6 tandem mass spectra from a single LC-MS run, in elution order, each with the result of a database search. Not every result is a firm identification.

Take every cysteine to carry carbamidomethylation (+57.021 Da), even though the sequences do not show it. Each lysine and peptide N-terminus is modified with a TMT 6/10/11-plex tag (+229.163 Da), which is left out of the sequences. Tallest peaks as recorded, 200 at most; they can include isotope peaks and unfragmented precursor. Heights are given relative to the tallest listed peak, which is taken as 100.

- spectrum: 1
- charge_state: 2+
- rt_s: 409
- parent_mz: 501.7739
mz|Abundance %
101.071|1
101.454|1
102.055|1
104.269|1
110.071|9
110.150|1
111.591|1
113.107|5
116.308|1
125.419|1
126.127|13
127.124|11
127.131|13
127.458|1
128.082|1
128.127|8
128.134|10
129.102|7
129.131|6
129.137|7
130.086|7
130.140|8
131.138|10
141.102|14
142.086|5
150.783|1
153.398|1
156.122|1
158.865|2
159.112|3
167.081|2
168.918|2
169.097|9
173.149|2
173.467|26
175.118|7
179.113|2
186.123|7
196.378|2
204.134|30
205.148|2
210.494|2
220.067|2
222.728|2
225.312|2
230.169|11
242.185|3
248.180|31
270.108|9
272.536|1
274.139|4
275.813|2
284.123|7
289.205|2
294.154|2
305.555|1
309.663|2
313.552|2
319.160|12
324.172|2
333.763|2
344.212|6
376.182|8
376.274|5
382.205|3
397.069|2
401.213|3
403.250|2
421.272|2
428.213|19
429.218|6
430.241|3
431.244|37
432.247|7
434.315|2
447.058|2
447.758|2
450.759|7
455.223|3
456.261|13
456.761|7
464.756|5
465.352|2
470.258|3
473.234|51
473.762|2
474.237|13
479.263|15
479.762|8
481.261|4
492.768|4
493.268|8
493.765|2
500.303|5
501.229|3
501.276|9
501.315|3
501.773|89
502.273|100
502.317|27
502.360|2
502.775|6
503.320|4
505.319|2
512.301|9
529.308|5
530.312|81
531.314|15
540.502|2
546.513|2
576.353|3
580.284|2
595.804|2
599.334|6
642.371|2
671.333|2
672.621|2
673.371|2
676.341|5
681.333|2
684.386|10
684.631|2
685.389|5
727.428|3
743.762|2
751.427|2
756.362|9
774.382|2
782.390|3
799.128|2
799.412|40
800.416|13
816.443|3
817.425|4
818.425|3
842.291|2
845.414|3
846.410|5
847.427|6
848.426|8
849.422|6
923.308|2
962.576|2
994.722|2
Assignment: no confident match

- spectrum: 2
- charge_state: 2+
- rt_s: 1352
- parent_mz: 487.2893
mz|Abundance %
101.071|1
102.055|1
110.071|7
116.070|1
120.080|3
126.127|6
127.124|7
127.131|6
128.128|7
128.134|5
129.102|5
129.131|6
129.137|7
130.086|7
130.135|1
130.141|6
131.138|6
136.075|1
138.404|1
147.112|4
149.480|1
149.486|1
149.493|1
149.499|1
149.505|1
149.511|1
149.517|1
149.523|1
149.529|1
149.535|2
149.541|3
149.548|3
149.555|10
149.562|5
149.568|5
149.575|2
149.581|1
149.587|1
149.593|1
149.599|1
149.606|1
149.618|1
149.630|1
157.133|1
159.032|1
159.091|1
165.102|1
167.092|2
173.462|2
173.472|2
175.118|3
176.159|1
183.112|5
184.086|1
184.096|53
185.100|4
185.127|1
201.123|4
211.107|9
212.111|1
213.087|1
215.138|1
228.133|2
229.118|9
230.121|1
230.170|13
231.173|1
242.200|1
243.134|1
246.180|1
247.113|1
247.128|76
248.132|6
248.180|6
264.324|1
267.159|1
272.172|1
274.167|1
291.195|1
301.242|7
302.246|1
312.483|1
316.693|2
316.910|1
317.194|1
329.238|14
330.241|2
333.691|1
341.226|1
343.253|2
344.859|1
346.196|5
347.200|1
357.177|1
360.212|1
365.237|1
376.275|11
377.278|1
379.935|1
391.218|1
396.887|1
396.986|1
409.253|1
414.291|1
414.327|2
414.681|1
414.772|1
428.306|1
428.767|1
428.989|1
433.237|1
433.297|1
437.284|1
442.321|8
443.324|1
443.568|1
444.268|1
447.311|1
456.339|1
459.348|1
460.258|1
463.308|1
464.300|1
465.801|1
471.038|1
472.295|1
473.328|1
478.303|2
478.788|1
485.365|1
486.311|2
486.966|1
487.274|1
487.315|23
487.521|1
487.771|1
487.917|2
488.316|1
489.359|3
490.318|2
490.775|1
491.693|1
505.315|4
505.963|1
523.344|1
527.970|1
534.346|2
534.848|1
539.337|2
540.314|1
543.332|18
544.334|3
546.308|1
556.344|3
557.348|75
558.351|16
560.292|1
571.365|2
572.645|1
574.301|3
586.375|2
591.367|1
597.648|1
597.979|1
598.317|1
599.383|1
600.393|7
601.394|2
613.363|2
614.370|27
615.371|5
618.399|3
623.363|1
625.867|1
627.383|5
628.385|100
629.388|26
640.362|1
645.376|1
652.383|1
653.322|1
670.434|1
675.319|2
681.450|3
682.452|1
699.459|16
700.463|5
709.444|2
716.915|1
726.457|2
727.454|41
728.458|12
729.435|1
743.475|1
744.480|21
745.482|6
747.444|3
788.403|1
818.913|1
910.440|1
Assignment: none found

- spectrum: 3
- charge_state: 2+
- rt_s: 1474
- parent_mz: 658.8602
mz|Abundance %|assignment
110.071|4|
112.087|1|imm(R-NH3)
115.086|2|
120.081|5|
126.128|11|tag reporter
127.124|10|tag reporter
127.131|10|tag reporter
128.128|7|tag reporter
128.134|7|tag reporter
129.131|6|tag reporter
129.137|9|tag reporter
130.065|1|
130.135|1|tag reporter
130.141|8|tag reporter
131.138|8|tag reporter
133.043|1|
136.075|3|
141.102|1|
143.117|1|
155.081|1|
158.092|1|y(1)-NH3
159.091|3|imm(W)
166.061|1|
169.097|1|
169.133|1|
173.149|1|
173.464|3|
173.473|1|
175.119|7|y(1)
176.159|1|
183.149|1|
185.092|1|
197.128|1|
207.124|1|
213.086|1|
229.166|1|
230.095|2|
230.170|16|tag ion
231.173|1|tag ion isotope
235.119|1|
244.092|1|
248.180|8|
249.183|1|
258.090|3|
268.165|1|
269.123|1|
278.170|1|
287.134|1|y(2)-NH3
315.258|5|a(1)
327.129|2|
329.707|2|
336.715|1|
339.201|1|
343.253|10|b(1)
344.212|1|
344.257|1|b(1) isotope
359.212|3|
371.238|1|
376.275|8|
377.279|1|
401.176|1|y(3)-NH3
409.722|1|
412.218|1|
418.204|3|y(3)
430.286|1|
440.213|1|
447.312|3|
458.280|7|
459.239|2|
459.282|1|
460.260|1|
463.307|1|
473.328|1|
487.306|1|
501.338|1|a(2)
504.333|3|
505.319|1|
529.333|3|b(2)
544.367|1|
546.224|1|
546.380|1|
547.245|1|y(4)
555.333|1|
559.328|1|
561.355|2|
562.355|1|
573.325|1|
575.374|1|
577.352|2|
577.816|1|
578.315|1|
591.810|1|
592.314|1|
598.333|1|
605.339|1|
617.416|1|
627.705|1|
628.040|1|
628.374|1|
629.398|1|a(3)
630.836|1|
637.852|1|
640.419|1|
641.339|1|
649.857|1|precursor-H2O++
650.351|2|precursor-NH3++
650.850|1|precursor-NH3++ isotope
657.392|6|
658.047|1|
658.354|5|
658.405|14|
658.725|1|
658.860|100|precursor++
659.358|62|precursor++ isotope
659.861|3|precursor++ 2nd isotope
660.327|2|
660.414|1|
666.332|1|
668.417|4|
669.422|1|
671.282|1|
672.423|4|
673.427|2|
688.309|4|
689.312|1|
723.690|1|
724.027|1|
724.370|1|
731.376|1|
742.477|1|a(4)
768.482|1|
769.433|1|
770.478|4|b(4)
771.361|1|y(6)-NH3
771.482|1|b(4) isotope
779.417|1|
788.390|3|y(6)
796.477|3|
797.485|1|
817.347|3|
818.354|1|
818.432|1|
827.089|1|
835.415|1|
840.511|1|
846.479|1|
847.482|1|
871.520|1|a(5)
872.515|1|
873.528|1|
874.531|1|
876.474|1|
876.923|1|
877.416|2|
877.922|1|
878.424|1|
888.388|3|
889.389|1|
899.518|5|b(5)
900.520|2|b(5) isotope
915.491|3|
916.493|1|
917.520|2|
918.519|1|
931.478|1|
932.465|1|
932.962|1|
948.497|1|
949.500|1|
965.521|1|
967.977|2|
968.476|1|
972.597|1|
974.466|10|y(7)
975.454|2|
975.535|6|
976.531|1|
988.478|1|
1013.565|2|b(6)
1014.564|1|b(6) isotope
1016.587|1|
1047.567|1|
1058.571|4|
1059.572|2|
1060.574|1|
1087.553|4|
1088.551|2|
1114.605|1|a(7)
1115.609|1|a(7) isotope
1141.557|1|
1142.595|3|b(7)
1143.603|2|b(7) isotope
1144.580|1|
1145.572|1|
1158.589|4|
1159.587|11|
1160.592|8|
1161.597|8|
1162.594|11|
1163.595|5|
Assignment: LWQLENER
Chance of being right: 0.65

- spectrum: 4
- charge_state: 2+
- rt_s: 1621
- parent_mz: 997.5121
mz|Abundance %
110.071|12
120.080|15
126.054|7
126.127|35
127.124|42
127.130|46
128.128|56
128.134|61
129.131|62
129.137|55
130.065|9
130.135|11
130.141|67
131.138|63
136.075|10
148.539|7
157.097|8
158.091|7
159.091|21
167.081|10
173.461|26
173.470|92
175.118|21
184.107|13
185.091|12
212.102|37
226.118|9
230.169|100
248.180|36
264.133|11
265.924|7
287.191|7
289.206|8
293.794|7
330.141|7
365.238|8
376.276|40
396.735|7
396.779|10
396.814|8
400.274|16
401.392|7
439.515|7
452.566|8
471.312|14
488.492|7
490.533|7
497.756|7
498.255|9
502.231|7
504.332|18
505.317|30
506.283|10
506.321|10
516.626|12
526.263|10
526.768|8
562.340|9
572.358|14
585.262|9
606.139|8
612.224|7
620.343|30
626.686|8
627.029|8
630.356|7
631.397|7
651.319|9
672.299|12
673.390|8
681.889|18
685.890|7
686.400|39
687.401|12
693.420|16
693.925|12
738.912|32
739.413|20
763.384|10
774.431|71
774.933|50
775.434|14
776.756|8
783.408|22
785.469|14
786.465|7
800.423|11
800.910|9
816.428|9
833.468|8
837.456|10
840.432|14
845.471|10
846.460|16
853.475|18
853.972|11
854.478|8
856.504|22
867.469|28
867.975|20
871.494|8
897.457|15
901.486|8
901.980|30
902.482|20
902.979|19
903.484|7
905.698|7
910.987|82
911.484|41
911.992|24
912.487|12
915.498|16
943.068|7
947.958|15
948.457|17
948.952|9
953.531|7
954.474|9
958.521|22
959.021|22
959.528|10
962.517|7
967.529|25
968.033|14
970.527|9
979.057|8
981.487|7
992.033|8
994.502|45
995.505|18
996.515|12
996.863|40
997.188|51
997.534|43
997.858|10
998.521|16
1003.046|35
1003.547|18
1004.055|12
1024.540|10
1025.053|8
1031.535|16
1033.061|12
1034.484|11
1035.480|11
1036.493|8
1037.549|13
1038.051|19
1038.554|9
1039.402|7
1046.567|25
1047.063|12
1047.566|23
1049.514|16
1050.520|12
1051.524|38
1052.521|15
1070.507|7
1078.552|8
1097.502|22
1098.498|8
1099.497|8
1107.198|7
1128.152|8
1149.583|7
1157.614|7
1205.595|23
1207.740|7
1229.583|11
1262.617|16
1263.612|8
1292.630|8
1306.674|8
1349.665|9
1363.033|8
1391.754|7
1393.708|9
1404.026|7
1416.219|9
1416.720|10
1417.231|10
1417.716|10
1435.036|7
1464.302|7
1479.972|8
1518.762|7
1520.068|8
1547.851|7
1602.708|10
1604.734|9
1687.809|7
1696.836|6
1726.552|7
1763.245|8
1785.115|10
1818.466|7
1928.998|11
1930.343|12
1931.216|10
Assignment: unknown

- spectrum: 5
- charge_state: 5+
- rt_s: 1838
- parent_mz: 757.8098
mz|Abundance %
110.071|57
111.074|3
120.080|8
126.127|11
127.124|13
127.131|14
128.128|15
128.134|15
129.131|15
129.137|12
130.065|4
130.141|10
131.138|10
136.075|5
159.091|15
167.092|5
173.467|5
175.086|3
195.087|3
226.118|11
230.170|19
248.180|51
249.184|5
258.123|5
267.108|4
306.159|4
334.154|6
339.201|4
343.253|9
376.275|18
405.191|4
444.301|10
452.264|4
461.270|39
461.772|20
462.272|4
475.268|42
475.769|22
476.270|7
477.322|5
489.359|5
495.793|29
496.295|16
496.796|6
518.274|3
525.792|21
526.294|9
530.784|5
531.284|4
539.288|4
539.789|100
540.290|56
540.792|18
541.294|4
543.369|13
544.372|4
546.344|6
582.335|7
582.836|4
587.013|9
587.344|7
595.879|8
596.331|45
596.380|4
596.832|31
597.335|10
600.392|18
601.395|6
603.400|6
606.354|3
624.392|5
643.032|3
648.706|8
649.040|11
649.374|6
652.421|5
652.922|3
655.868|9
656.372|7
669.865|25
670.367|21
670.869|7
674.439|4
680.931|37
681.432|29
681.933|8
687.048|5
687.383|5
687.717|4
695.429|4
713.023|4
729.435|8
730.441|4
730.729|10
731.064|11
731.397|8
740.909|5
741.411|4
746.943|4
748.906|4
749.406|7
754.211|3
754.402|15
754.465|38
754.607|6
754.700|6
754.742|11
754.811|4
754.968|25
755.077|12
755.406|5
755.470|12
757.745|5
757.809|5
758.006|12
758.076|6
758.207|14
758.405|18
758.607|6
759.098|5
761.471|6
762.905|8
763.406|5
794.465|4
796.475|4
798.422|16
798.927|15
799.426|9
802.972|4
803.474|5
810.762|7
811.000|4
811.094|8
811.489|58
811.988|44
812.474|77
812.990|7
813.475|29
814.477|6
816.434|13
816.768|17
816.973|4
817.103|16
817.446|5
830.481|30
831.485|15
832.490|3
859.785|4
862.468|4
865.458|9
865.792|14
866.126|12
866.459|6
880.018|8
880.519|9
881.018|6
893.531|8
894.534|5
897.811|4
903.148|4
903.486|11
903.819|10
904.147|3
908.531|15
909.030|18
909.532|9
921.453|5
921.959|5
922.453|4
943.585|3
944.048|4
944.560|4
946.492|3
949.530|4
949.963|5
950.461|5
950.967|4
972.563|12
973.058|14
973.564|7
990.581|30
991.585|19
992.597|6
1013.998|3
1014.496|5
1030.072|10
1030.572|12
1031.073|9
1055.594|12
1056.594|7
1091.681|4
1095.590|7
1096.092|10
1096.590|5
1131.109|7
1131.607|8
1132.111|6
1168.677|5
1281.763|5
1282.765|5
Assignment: unassigned

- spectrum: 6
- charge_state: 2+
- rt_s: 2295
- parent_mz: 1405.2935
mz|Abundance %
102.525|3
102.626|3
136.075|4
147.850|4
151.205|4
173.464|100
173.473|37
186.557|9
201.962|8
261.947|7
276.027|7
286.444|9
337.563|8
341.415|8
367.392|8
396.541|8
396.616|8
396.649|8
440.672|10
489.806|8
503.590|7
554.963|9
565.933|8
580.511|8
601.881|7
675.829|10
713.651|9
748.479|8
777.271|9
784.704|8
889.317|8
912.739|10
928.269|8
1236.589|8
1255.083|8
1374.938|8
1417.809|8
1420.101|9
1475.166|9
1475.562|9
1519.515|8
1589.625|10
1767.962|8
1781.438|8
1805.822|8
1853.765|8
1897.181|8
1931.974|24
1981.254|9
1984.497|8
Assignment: no confident match

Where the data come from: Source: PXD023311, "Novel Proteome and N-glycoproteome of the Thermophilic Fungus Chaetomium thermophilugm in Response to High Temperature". Species: Thermochaetoides thermophila. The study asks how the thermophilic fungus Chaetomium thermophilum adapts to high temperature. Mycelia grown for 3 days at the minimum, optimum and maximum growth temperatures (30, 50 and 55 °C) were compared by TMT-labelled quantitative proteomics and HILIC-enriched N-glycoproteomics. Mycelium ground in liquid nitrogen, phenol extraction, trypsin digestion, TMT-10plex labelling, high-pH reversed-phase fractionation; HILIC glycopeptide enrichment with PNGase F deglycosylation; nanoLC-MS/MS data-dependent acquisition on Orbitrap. Recorded for this sample: strain: CGMCC 3.17990; material: mycelium; medium: CCM medium; time: 3 days growth; temperature: 30, 50 and 55 °C mixed in one TMT set; fraction: 1. Digestion: trypsin. MS/MS on Q Exactive Plus, fragmentation by HCD.